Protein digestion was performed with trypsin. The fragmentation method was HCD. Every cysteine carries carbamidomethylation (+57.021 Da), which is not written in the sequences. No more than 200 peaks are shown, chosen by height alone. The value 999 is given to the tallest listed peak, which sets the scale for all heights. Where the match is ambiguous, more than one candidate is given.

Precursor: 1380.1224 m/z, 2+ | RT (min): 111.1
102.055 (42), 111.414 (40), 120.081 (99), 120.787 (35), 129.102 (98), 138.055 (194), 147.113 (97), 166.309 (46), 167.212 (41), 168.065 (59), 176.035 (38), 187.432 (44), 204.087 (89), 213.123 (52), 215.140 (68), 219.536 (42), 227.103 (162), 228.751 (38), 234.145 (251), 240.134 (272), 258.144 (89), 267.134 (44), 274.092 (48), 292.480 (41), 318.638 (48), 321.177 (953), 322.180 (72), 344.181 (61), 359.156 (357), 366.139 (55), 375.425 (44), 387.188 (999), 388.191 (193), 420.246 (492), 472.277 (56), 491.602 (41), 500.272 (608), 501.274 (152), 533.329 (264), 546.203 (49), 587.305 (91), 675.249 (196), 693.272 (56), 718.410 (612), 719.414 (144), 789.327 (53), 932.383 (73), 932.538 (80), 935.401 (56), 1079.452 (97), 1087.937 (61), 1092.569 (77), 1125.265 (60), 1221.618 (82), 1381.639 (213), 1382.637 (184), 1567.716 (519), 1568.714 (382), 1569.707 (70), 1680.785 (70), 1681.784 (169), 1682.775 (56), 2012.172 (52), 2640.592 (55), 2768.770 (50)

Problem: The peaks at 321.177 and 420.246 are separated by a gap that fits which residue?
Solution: The separation is 99.069, consistent with valine (V) at residue mass 99.068.

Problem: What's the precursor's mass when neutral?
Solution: The neutral mass is 2758.230 Da, from (m/z − 1.00728) × 2.

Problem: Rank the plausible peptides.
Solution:
- [+43.0058]-TIELSDDDFLGECECTLGQIVSSK: 99%

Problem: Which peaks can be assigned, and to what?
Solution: 102.06 E immonium; 120.08 F immonium; 129.10 y1-H2O; 147.11 y1; 215.14 int(TL); 234.15 y2; 240.13 b2-H2O; 258.14 b2; 321.18 y3; 322.18 y3 M+1; 387.19 b3; 388.19 b3 M+1; 420.25 y4; 472.28 a4; 500.27 b4; 501.27 b4 M+1; 533.33 y5; 587.31 b5; 718.41 y7; 719.41 y7 M+1; 932.38 b8; 932.54 y9; 1079.45 b9; 1092.57 y10; 1221.62 y11; 1567.72 y14; 1568.71 y14 M+1; 1569.71 y14 M+2; 1680.79 y15

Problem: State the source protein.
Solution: Copine-3 (CPNE3, O75131), residues 86 to 109.

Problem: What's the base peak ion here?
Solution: Ion b3 is the peak at m/z 387.188: the first 3 residues (TIE), charge 1+.